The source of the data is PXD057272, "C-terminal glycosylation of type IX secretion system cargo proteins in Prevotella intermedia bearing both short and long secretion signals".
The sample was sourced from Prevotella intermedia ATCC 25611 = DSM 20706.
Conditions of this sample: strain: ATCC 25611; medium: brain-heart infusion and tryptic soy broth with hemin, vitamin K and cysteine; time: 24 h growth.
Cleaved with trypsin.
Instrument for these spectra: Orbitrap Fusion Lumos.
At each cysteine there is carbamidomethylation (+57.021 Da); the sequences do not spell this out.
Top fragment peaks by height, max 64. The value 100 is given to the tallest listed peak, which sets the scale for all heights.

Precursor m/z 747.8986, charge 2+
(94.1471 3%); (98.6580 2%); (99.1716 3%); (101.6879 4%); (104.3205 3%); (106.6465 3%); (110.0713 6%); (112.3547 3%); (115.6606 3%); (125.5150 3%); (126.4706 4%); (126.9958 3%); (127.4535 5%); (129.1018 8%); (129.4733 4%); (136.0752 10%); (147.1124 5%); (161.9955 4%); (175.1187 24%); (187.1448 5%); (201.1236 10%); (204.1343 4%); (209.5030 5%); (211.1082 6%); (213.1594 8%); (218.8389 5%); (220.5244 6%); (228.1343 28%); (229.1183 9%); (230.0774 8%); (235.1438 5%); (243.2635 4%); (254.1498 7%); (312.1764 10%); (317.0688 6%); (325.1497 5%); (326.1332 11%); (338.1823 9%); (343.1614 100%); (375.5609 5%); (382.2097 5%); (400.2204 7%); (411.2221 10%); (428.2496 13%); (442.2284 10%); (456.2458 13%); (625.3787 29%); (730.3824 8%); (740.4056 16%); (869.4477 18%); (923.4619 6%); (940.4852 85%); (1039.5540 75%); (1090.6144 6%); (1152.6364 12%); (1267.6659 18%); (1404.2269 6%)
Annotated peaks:
- 175.12: y1+
- 312.18: y2+
- 625.38: y5+
- 740.41: y6+
- 869.45: y7+
- 940.49: y8+
- 1039.55: y9+
- 1152.64: y10+
- 1267.67: y11+
- 228.13: b2+
- 343.16: b3+
- 456.25: b4+
- 923.46: y8-NH3+
- 211.11: b2-NH3+
- 325.15: b3-H2O+
- 326.13: b3-NH3+
- 428.25: a4+
- 201.12: int DI-CO
- 213.16: int IV
- 229.12: int DI
- 230.08: int ND
- 442.23: int NDIV
- 110.07: imm H
Peptide call: LNDIVAEDTLVHR
Est. probability: 0.99
Molecular formula: C64H107N19O22
Error: -0.8 ppm
Matched intensity: 75%
Cleavages seen: 9 of 12
Precursor neutral mass: 1493.783 Da
Stretches of unproven order: L1-N2, T9-V11